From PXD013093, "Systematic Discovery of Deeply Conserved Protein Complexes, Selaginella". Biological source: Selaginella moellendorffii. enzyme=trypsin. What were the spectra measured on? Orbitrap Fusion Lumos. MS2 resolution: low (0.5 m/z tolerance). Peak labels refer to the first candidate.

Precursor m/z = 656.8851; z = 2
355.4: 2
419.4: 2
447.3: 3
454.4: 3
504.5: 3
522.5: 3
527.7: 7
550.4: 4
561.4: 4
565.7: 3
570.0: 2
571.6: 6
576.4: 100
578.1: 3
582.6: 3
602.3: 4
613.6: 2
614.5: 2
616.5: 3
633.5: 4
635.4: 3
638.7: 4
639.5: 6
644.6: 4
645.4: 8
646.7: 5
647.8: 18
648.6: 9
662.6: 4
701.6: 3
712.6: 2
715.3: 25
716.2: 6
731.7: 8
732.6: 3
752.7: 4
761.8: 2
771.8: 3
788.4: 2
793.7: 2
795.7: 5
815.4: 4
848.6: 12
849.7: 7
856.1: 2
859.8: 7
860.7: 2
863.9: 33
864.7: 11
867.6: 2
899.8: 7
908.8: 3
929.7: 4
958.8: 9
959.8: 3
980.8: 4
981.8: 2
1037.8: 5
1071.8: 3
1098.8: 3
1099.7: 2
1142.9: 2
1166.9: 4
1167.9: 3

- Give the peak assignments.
  355.4 (b4), 454.4 (b5), 561.4 (y4), 582.6 (b6), 639.5 (b7), 647.8 (precursor-H2O++), 731.7 (y6), 732.6 (y6 iso1), 752.7 (b8), 859.8 (y7), 860.7 (y7 iso1), 867.6 (b9), 958.8 (y8), 959.8 (y8 iso1), 980.8 (b10), 981.8 (b10 iso1), 1071.8 (y9), 1142.9 (y10), 1166.9 (b11), 1167.9 (b11 iso1)

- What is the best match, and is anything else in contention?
  1. AVAIVQGLDIWK (99%)